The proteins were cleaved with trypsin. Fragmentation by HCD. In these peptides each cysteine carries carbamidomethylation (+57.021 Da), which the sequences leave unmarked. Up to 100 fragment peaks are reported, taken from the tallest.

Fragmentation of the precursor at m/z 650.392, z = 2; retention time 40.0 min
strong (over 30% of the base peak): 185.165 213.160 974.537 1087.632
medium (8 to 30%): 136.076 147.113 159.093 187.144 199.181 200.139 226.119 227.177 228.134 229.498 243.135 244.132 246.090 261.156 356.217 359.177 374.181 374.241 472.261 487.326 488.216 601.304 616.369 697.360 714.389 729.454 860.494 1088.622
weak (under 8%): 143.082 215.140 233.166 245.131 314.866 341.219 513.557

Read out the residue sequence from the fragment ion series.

With a charge of 2+, the precursor at m/z 650.392 amounts to 1298.769 Da as a neutral molecule.

Starting from water plus a proton (19.018), the y series reads from the C-terminus:
y1 147.113: +128.095 = K
y2 261.156: +114.043 = N
y3 374.241: +113.085 = L/I
y4 487.326: +113.085 = L/I
y5 616.369: +129.043 = E
y6 729.454: +113.085 = L/I
y7 860.494: +131.040 = M
y8 974.537: +114.043 = N
The last y ion falls 325.24 short of MH+, which corresponds to a stretch of undetermined residues

These steps get as far as (325.24 Da)NMLELLNK, leaving the gaps open. I and L are not distinguished.

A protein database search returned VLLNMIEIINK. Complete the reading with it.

The gap of 325.24 is VLL, calculated 325.237.
Total: 1298.763 Da calculated, 1298.769 Da from the precursor.

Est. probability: 0.99
Peak labels:
147.113 → y1
185.165 → a2
199.181 → int. LL-CO
200.139 → int. LN-CO
213.160 → b2
215.140 → int. IE-CO
227.177 → int. LL
228.134 → int. LN
243.135 → int. IE
244.132 → y2-NH3
245.131 → int. MI
246.090 → int. NM
261.156 → y2
341.219 → int. LLN
356.217 → int. IEI
359.177 → int. LNM
374.241 → y3
472.261 → int. LLNM
487.326 → y4
488.216 → int. NMIE
616.369 → y5
729.454 → y6
860.494 → y7
974.537 → y8